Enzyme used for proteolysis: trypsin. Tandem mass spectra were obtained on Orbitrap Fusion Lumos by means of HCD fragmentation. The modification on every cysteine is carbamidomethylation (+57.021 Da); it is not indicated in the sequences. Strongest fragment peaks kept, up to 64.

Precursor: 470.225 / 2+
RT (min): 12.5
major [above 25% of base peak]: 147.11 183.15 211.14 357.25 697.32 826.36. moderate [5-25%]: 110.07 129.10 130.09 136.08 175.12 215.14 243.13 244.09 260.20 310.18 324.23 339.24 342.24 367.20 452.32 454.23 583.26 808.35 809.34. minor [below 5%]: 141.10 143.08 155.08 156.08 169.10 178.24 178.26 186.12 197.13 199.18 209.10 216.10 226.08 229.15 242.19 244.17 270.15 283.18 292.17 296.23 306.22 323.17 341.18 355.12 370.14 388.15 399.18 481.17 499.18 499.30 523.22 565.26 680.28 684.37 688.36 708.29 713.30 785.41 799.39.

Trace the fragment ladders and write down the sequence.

The precursor ion (m/z 470.225, charge 2+) has a neutral mass of 938.435 Da.

Starting from water plus a proton (19.018), the y series reads from the C-terminus:
y1 147.11: +128.09 = K
y2 310.18: +163.07 = Y
y3 367.20: +57.02 = G
y4 454.23: +87.03 = S
y6 697.32: +243.09 = a gap consistent with D + Q, or E + N, or G + W
y7 826.36: +129.04 = E
From the final y ion to the whole peptide (MH+): 113.08 = L/I

These steps get as far as LE{243.09}SGYK, leaving the gaps open. Each L may be isoleucine.

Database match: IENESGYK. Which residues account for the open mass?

The gap of 243.09 is NE, calculated 243.086.
Whole peptide: calculated 938.435 Da, measured 938.435.

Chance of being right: 99%
Interpreted peaks: 129.10 y1-H2O | 130.09 y1-NH3 | 136.08 imm. Y | 147.11 y1 | 215.14 a2 | 243.13 b2 | 292.17 y2-H2O | 310.18 y2 | 367.20 y3 | 388.15 int NESG | 454.23 y4 | 565.26 y5-H2O | 697.32 y6 | 808.35 y7-H2O | 809.34 y7-NH3 | 826.36 y7